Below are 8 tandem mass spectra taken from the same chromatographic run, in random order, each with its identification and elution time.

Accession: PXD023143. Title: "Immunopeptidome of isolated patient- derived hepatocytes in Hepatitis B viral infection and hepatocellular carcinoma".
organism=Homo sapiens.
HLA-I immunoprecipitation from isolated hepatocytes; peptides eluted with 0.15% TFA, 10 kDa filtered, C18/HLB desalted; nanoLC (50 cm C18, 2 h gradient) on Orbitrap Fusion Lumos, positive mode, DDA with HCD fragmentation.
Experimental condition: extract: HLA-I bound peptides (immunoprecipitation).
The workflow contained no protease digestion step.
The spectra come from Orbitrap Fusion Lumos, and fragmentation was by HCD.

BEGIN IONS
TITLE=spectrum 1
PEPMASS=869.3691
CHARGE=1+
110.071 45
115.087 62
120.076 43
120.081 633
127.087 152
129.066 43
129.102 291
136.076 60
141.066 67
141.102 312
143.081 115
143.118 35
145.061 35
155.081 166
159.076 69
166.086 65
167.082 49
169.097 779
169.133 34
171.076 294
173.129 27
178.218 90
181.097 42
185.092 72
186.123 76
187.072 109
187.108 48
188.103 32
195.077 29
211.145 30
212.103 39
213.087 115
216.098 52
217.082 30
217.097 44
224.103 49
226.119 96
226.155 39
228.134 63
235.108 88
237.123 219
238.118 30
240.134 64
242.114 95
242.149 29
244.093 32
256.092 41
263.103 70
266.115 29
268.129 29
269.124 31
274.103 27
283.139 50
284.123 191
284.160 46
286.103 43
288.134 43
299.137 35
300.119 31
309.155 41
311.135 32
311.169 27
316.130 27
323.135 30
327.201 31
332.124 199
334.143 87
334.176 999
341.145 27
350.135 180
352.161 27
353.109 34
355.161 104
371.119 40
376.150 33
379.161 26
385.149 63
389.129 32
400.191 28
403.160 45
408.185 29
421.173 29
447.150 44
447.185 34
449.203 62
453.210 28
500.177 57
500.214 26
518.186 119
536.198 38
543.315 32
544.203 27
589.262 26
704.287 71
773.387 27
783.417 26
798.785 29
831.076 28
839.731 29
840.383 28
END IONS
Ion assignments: {"y1 +F": 166.086, "y2 +A": 237.123, "y3 +P": 334.176, "y4 +D": 449.203, "b2 +AD": 187.072, "b3 +F": 334.143, "b4 +S": 421.173, "b5 +D": 536.198, "b7 +PA": 704.287, "b4-H2O": 403.160, "b5-H2O": 518.186, "a2": 159.076, "internal DPA": 284.123, "internal SDP": 300.119, "internal DFS-H2O": 332.124, "internal DFS": 350.135, "internal FSDP": 447.185, "imm(F)": 120.081}
Rank 1: ADFSDPAF (0.99)
Retention time: 66.0 min

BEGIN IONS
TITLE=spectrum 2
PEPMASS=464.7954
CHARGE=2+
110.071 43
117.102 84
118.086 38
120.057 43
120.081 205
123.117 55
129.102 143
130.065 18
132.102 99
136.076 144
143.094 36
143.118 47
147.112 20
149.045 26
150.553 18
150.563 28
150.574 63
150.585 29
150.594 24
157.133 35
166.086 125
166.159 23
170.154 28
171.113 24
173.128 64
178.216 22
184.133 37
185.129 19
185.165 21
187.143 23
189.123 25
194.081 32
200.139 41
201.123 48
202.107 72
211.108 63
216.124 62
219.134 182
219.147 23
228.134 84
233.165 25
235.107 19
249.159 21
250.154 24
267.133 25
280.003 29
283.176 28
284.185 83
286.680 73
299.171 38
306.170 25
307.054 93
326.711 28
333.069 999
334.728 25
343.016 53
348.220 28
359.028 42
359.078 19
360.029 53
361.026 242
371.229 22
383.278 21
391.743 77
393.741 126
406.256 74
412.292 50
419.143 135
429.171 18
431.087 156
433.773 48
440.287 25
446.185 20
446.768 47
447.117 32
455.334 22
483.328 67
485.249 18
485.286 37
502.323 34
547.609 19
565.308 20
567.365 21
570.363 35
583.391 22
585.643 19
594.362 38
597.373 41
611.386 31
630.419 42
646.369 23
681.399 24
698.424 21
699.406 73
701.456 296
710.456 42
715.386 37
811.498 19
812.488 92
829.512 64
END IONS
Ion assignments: {"y1 +L": 132.102, "y2 +S": 219.134, "y5 +LGI": 502.323, "y6 +K": 630.419, "y7 +A": 701.456, "y8 +Q": 829.512, "b2 +VQ": 228.134, "b3 +A": 299.171, "b6 +KLG": 597.373, "b7 +I": 710.456, "y2-H2O": 201.123, "y4-H2O": 371.229, "y8-H2O": 811.498, "y8-NH3": 812.488, "y8-H2O++": 406.256, "b2-NH3": 211.108, "a2": 200.139, "internal KLGI": 412.292}
Rank 1: VQAKLGISL (0.99)
Retention time: 63.1 min

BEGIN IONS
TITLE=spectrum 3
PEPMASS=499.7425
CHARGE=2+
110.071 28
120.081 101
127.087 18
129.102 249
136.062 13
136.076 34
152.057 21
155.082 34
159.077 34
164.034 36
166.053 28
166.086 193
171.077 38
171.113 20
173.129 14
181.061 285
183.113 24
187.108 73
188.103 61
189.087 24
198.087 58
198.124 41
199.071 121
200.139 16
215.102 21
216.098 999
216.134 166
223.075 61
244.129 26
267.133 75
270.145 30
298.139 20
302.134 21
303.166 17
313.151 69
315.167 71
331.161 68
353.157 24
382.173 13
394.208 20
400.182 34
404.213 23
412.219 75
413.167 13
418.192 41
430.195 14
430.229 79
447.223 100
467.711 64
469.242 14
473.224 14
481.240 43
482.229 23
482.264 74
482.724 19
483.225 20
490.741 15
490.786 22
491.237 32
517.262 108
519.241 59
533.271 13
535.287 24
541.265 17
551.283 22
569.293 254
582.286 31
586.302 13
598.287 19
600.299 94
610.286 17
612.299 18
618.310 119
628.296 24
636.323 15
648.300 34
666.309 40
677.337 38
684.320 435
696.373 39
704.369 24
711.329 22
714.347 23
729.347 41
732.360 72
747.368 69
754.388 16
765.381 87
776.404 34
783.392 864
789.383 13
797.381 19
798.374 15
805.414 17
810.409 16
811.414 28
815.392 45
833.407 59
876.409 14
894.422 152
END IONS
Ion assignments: {"y1 +F": 166.086, "y2 +T": 267.133, "y4 +KS": 482.264, "y5 +S": 569.293, "y6 +D": 684.320, "y7 +V": 783.392, "b2 +SQ": 216.098, "b3 +V": 315.167, "b4 +D": 430.195, "b7 +SKS": 732.360, "b8 +T": 833.407, "y5-H2O": 551.283, "y6-H2O": 666.309, "y7-H2O": 765.381, "y8-NH3": 894.422, "y8-H2O++": 447.223, "b2-H2O": 198.087, "b2-NH3": 199.071, "b3-NH3": 298.139, "b4-NH3": 413.167, "b6-NH3": 628.296, "b7-H2O": 714.347, "b8-H2O": 815.392, "a2": 188.103, "precursor-H2O++": 490.741, "precursor-NH3++": 491.237, "internal ST-H2O": 171.077, "internal VD-CO": 187.108, "internal ST": 189.087, "internal SK-H2O": 198.124, "internal VD": 215.102, "internal SK": 216.134, "internal VDS": 302.134, "internal SKS": 303.166, "internal DSK-H2O": 313.151, "internal DSK": 331.161, "internal SKST": 404.213, "internal DSKS": 418.192, "internal VDSK": 430.229, "imm(F)": 120.081}
Rank 1: SQVDSKSTF (0.99)
Retention time: 32.3 min

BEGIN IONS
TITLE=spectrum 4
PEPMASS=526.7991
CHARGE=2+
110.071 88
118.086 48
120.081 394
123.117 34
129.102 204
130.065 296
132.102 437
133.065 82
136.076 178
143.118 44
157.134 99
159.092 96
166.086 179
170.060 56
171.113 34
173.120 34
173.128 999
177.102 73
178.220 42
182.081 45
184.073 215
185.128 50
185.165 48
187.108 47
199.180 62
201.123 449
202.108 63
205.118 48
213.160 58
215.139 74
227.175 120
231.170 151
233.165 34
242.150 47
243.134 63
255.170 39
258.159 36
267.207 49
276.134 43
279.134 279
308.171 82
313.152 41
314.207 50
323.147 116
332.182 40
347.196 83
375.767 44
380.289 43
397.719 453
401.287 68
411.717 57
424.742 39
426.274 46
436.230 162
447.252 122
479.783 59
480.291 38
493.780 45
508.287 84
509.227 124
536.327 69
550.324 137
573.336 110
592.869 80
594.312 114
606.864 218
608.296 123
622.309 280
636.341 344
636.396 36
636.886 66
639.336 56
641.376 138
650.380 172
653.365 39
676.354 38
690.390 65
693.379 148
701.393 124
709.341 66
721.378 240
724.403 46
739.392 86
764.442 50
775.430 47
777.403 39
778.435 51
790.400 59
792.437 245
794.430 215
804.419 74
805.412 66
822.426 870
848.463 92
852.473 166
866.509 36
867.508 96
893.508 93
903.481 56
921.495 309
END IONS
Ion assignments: {"y1 +L": 132.102, "y2 +V": 231.170, "y6": 739.392, "y7 +I": 852.473, "b2 +SL": 201.123, "b3 +I": 314.207, "b5 +GH": 508.287, "b6 +Q": 636.341, "b7 +W": 822.426, "b7++": 411.717, "b8 +V": 921.495, "y2-H2O": 213.160, "b7-H2O": 804.419, "b8-H2O": 903.481, "a2": 173.128, "a5": 480.291, "a7": 794.430, "internal IGH": 308.171, "internal GHQ": 323.147, "internal IGHQ": 436.230, "internal GHQW": 509.227, "imm(H)": 110.071, "imm(W)": 159.092}
Rank 1: SLIGHQWVL (0.99)
Retention time: 76.0 min

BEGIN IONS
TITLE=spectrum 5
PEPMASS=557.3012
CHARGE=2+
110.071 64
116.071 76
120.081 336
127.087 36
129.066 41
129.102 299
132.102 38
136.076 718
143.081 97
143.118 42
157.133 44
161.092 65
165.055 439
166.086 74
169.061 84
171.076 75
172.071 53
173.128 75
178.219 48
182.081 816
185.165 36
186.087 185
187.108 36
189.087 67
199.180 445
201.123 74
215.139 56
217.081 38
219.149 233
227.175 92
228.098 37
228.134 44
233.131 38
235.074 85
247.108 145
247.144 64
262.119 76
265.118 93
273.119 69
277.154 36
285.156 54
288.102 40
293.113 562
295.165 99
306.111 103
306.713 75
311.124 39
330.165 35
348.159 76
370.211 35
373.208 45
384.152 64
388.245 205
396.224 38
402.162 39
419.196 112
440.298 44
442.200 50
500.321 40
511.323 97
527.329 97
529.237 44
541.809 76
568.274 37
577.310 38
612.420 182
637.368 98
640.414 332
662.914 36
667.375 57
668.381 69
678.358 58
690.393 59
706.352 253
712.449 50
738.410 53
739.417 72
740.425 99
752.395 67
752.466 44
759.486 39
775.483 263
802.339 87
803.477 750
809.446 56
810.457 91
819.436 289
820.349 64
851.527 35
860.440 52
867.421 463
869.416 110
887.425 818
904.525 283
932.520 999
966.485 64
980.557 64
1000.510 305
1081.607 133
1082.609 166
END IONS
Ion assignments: {"y1 +Y": 182.081, "y2 +E": 311.124, "y7": 887.425, "y8 +L": 1000.510, "b2 +LL": 227.175, "b4 +GR": 440.298, "b5 +S": 527.329, "b6 +I": 640.414, "b7 +Y": 803.477, "b8 +E": 932.520, "y2-H2O": 293.113, "y7-H2O": 869.416, "a2": 199.180, "a6": 612.420, "a7": 775.483, "a8": 904.525, "internal SI-CO": 173.128, "internal SI": 201.123, "internal IY": 277.154, "imm(Y)": 136.076}
Rank 1: LLGRSIYEY (0.99)
Probably co-isolated: GQSEIASM[Oxidation]LY (2+), giving b2 186.087, b3 273.119, y2 295.165, b4 402.162, y3 442.200, y4 529.237, b8 820.349
Retention time: 59.3 min

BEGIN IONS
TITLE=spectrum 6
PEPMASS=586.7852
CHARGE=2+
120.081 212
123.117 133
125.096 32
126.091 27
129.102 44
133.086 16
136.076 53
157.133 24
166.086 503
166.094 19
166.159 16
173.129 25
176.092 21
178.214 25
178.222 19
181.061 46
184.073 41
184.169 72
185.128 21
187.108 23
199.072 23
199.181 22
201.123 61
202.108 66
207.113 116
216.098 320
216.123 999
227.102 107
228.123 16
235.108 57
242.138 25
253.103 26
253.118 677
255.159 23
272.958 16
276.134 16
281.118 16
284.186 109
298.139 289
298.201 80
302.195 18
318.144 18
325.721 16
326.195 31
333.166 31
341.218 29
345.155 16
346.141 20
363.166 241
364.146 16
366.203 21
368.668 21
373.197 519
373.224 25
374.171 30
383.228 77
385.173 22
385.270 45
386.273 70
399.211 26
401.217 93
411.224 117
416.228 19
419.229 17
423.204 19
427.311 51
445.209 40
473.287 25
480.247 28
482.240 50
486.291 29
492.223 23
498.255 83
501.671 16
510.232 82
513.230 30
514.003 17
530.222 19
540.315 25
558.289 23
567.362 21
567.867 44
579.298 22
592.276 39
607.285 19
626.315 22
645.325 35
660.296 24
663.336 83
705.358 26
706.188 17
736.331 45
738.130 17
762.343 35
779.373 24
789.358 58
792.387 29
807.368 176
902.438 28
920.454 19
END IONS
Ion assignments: {"y1 +F": 166.086, "y2 +S": 253.118, "y3 +I": 366.203, "y6 +PEA": 663.336, "b2 +SQ": 216.098, "b3 +F": 363.166, "b4 +F": 510.232, "b5 +P": 607.285, "b6 +E": 736.331, "b7 +A": 807.368, "b8 +I": 920.454, "y2-H2O": 235.108, "y4-H2O": 419.229, "y6-H2O": 645.325, "y7-H2O": 792.387, "b2-NH3": 199.072, "b3-H2O": 345.155, "b3-NH3": 346.141, "b4-H2O": 492.223, "b7-H2O": 789.358, "b8-H2O": 902.438, "a4": 482.240, "a7": 779.373, "internal PEA": 298.139, "internal FPE": 374.171, "internal PEAI": 411.224, "internal QFF": 423.204, "internal FPEA": 445.209, "internal PEAIS": 498.255, "imm(F)": 120.081}
Rank 1: SQFFPEAISF (0.99)
Retention time: 93.1 min

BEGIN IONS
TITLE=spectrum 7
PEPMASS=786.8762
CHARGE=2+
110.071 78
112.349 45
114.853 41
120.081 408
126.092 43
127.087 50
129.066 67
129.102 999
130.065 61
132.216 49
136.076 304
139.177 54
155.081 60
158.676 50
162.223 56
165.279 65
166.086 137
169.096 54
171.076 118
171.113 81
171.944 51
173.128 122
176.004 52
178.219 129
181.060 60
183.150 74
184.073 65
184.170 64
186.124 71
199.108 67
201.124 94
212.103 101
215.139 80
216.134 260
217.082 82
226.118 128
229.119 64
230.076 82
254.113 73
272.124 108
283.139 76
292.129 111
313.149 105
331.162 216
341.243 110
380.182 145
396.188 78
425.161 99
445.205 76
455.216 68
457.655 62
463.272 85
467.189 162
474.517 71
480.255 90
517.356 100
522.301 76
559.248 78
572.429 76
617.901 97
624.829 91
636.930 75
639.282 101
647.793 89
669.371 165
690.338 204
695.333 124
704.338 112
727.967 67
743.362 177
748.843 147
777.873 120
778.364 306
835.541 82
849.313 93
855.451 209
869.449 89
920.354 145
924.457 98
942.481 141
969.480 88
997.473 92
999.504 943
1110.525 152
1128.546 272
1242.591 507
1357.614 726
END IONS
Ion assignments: {"y1 +F": 166.086, "y4 +RSL": 522.301, "y5 +F": 669.371, "y6 +W": 855.451, "y7 +S": 942.481, "y8 +G": 999.504, "y9 +E": 1128.546, "y10 +N": 1242.591, "y11 +D": 1357.614, "y12++ +K": 743.362, "b2 +SK": 216.134, "b3 +D": 331.162, "b4 +N": 445.205, "b11++": 647.793, "b12++ +L": 704.338, "y9-H2O": 1110.525, "b2-NH3": 199.108, "b3-H2O": 313.149, "b11-NH3++": 639.282, "b12-H2O++": 695.333, "precursor-H2O++": 777.873, "precursor-NH3++": 778.364, "internal SL-CO": 173.128, "internal SL": 201.124, "internal DN": 230.076, "imm(F)": 120.081}
Rank 1: SKDNEGSWFRSLF (0.99)
Retention time: 81.0 min

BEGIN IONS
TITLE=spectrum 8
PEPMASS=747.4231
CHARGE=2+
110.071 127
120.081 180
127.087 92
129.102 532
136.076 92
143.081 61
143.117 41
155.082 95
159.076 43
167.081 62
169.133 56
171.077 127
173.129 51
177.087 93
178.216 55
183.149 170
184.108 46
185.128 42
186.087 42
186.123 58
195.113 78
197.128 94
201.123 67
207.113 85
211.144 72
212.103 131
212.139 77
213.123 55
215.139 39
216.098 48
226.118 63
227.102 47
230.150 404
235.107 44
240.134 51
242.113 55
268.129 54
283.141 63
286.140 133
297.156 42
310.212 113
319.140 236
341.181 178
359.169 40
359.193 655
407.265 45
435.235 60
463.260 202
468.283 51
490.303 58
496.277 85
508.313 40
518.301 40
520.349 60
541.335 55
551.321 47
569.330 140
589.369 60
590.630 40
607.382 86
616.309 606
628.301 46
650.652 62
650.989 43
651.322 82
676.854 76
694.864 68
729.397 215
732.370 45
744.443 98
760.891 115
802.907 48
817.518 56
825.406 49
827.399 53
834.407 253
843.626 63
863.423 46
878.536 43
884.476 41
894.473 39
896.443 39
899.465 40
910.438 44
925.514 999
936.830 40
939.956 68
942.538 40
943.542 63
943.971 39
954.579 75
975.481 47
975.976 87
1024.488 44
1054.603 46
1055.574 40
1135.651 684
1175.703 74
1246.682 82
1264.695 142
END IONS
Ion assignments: {"y2 +HY": 319.140, "y5 +PTV": 616.309, "y6 +L": 729.397, "y8 +PV": 925.514, "y8++": 463.260, "y10 +PI": 1135.651, "y11 +E": 1264.695, "b2 +TK": 230.150, "b3 +E": 359.193, "b5 +PI": 569.330, "b8 +PVL": 878.536, "b11 +PTV": 1175.703, "y11-H2O": 1246.682, "b2-H2O": 212.139, "b2-NH3": 213.123, "b3-H2O": 341.181, "b5-H2O": 551.321, "a5": 541.335, "internal PV-CO": 169.133, "internal TV-CO": 173.129, "internal PI-CO": 183.149, "internal PV": 197.128, "internal TV": 201.123, "internal PI": 211.144, "internal EP": 227.102, "internal IPV": 310.212, "internal PIPV": 407.265, "internal PTVH": 435.235, "internal KEPI": 468.283, "internal PVLPT": 508.313, "internal PIPVL": 520.349, "internal PVLPTV": 607.382, "imm(H)": 110.071, "imm(Y)": 136.076}
Rank 1: TKEPIPVLPTVHY (0.99)
Retention time: 65.3 min